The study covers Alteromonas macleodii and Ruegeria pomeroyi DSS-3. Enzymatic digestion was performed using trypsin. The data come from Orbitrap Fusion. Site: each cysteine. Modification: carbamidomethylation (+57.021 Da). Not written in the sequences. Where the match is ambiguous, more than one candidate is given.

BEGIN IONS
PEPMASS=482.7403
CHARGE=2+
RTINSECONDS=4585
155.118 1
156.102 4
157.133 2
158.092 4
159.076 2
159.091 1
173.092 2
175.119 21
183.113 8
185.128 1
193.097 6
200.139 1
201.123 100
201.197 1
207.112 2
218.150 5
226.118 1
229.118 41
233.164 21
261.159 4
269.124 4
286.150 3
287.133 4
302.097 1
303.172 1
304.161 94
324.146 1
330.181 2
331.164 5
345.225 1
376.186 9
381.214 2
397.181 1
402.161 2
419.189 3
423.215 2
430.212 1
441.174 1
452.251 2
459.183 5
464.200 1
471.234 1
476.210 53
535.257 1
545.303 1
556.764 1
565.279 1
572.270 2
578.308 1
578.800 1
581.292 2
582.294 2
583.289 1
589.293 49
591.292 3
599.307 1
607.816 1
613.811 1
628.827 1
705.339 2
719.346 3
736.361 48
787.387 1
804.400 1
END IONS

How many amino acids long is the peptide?
Residues: 8.

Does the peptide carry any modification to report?
No modification to report.

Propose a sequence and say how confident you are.
DLFIGDER
Estimated probability: 0.99

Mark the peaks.
y1 +R 175.119, y2 +E 304.161, y3 +D 419.189, y4 +G 476.210, y5 +I 589.293, y6 +F 736.361, b2 +DL 229.118, b3 +F 376.186, y1-NH3 158.092, y2-H2O 286.150, y2-NH3 287.133, y3-NH3 402.161, y4-NH3 459.183, y5-NH3 572.270, a2 201.123, int LF-CO 233.164, int LF 261.159, int GDE 302.097

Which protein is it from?
Adenylate/guanylate cyclase (SPO3455, Q5LMV7, Ruegeria pomeroyi), residues 81 to 88.

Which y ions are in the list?
y1, y2, y3, y4, y5 and y6.

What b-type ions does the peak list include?
b2 and b3.